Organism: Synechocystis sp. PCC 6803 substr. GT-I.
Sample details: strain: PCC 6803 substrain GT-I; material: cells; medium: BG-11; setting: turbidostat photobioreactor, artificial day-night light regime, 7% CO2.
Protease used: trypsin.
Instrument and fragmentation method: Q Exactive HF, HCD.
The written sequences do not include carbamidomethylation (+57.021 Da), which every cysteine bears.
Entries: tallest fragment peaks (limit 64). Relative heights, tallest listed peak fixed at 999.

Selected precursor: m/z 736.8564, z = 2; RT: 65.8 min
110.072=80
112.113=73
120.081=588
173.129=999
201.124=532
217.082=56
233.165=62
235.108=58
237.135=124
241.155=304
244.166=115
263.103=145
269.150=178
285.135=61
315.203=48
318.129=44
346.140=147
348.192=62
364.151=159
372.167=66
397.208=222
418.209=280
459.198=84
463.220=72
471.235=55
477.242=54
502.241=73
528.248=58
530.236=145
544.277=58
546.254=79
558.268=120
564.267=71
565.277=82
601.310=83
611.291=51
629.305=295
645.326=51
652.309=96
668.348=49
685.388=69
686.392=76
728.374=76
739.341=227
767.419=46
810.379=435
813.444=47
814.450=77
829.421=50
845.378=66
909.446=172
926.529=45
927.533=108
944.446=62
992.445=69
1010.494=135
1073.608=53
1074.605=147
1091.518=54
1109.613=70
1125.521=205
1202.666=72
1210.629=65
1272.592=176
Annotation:
418.209 → y3
565.277 → y4
652.309 → y5
739.341 → y6
810.379 → y7
909.446 → y8
1010.494 → y9
1125.521 → y10
1272.592 → y11
201.124 → b2
348.192 → b3
463.220 → b4
564.267 → b5
546.254 → b5-H2O
645.326 → b6-H2O
173.129 → a2
217.082 → DT internal
235.108 → SF internal
237.135 → HV internal
263.103 → FD internal
285.135 → FH internal
346.140 → FDT-H2O internal
364.151 → FDT internal
372.167 → SFH internal
459.198 → SSFH internal
471.235 → SFHV internal
110.072 → Imm-H
120.081 → Imm-F
Sequences that fit:
  SLFDTVASSFHVY (very strong)
Molecular formula: C69H97N15O21 | Calculated mass: 1471.6983 Da | Bond coverage: 9 of 12 | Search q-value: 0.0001 | Organism: Synechocystis sp. | Measured neutral mass: 1471.698 Da | Order not shown by the fragments: S1-L2, H11-Y13